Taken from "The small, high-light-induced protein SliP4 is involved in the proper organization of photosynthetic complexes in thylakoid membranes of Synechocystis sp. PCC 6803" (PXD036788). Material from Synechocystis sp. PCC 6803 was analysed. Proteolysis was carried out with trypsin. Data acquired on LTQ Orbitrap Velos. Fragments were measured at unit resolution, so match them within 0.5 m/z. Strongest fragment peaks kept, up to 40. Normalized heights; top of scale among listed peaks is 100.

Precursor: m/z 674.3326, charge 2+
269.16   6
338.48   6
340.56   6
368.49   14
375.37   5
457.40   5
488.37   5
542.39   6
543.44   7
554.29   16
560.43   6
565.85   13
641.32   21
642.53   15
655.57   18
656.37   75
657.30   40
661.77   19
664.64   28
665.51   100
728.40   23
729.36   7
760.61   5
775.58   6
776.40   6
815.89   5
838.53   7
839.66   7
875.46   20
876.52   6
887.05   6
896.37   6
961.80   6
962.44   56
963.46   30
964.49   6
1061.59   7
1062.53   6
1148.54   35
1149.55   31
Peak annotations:
457.40	y3 +YFK
554.29	y4 +P
641.32	y5 +S
728.40	y6 +S
875.46	y7 +F
962.44	y8 +S
1061.59	y9 +V
1148.54	y10 +S
565.85	y10-H2O²⁺
269.16	b3-H2O
776.40	b8-H2O
665.51	precursor-H2O²⁺
729.36	y6 isotope
876.52	y7 isotope
963.46	y8 isotope
1149.55	y10 isotope
Potential peptides: {"AQSVSFSSPYFK": "99%"}
PTMs: none
Formula: C63H90N14O19
Calculated mass: 1346.6507 Da
Error: -0.0 ppm
Backbone bonds with an ion: 8 of 11
Source protein: Glutamine-binding periplasmic protein/glutamine transport system permease protein (glnH/glnP, P73544)
Position in protein: 117-128
Taxon: Synechocystis sp.